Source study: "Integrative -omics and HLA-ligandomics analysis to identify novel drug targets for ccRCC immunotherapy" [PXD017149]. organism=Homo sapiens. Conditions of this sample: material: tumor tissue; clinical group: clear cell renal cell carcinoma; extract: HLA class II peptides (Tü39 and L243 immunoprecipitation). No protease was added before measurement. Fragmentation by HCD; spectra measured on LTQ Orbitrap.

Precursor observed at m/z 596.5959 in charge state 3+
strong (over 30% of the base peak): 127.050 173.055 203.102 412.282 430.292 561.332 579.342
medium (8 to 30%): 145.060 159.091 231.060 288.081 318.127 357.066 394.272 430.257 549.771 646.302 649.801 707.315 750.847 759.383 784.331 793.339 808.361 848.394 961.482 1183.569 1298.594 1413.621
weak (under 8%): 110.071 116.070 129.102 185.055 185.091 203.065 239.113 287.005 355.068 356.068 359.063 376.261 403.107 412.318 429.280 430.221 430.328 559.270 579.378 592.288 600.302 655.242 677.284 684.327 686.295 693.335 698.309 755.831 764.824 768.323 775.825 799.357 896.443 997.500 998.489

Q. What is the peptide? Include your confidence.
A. GDDDWTHLSSKEVDPS
Reliability: 99%

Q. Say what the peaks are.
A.
m/z 110.07: immonium H
m/z 145.06: a2
m/z 159.09: immonium W
m/z 173.06: b2
m/z 185.09: y2-H2O
m/z 203.10: y2
m/z 288.08: b3
m/z 318.13: y3
m/z 403.11: b4
m/z 549.77: y10++
m/z 600.30: y11++
m/z 677.28: b12-H2O++
m/z 684.33: y12-H2O++
m/z 686.30: b12++
m/z 693.34: y12++
m/z 750.85: y13++
m/z 784.33: b14-H2O++
m/z 793.34: b14++
m/z 799.36: y14-H2O++
m/z 808.36: y14++
m/z 848.39: y8
m/z 961.48: y9

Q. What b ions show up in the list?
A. b2, b3, b4, b12 and b14.

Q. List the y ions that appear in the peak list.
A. y2, y3, y8, y9, y10, y11, y12, y13 and y14.

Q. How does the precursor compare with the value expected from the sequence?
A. The m/z should be 596.5955 in theory, so the error is +0.7 ppm.